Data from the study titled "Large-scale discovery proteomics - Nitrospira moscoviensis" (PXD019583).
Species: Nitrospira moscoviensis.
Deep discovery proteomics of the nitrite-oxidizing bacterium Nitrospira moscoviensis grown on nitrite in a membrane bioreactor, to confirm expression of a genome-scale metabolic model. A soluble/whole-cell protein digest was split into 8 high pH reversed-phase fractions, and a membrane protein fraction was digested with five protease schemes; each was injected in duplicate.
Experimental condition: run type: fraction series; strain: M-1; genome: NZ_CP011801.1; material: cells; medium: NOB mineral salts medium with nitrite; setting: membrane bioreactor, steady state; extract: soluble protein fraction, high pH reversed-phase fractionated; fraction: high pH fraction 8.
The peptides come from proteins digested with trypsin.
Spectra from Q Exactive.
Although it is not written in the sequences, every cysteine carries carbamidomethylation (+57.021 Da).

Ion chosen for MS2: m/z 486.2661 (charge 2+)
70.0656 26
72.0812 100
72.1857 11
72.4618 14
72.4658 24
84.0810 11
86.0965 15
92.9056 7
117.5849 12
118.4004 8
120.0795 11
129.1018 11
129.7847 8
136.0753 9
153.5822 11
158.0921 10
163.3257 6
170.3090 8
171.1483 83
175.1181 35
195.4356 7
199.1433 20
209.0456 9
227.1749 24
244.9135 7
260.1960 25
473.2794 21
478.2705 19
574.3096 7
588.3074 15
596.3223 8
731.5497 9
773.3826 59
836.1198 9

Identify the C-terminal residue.
Arginine, R.

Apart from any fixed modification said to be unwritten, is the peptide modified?
No modifications to list.

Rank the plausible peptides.
VVGQDQAVR
P(correct): 0.99

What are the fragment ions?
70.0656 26 n/a
72.0812 100 immonium V
72.1857 11 n/a
72.4618 14 n/a
72.4658 24 n/a
84.0810 11 n/a
86.0965 15 n/a
92.9056 7 n/a
117.5849 12 n/a
118.4004 8 n/a
120.0795 11 n/a
129.1018 11 n/a
129.7847 8 n/a
136.0753 9 n/a
153.5822 11 n/a
158.0921 10 y1-NH3+
163.3257 6 n/a
170.3090 8 n/a
171.1483 83 a2+
175.1181 35 y1+
195.4356 7 n/a
199.1433 20 b2+
209.0456 9 n/a
227.1749 24 n/a
244.9135 7 n/a
260.1960 25 n/a
473.2794 21 y4+
478.2705 19 n/a
574.3096 7 n/a
588.3074 15 y5+
596.3223 8 n/a
731.5497 9 n/a
773.3826 59 y7+
836.1198 9 n/a

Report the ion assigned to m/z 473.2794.
Ion: y4+. m/z: 473.2794. Corresponds to the last 4 residues (QAVR), charge 1+.